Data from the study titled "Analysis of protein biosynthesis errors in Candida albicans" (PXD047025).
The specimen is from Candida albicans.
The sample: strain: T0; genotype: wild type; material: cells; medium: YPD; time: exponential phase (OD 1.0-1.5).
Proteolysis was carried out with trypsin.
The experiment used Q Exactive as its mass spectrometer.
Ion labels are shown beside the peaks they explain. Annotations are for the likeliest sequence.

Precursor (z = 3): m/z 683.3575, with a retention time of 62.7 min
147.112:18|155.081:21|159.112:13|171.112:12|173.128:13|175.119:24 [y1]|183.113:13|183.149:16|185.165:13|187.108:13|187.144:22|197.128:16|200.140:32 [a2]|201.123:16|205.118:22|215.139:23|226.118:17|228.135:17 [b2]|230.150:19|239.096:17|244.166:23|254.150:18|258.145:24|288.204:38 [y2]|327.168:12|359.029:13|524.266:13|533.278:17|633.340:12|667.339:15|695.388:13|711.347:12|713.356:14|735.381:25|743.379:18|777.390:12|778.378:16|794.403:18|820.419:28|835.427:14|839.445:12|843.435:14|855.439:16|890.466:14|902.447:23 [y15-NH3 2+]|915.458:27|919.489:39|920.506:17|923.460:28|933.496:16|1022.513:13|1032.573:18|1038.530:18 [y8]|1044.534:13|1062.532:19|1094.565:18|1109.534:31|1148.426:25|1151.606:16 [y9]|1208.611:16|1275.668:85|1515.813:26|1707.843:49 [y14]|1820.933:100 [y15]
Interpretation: NLLTNFHGLDFTSD[Carbamidomethyl]KLR
How sure: 0.15
Could also be: NLLTNFHGLD[Carbamidomethyl]FTSDKLR 0.15; NLLTNFHGLDFTSDK[Carbamidomethyl]LR 0.10
These differ only in where the modification sits.
Observed mass: 2047.051 Da